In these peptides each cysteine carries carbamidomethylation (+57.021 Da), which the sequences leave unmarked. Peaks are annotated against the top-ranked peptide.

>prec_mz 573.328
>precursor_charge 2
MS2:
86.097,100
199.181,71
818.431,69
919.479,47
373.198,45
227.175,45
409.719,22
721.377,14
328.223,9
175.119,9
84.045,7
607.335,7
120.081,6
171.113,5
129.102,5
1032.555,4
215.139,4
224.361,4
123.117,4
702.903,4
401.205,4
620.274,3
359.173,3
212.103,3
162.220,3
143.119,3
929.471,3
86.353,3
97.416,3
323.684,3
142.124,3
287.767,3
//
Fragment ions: imm(L/I) (86.097), imm(F) (120.081), y1 (175.119), a2 (199.181), int(PN) (212.103), int(LT) (215.139), b2 (227.175), b3 (328.223), int(PNF) (359.173), y6-NH3²⁺ (401.205), y6²⁺ (409.719), y4 (607.335), y5 (721.377), y6 (818.431), y7 (919.479), y8 (1032.555)
Suggested sequence: ILTPNFVWR
How sure: confident, 99%
Modifications: none
Calculated monoisotopic mass: 1144.6393 Da
Matched intensity: 80%
Cleavages seen: 6 of 8
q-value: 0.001
Source protein: Formyltetrahydrofolate deformylase (purU, A0A060HHR1)
Species: Nitrososphaera viennensis
Measured neutral mass: 1144.641 Da
Order taken from the database: F6-W8

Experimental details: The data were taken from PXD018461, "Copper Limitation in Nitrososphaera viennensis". Derived from Nitrososphaera viennensis EN76. The proteins underwent trypsin digestion. Tandem mass spectra were obtained on Q Exactive Plus. The peak lists were processed by MaxQuant, which moves fragments of known charge to their 1+ m/z.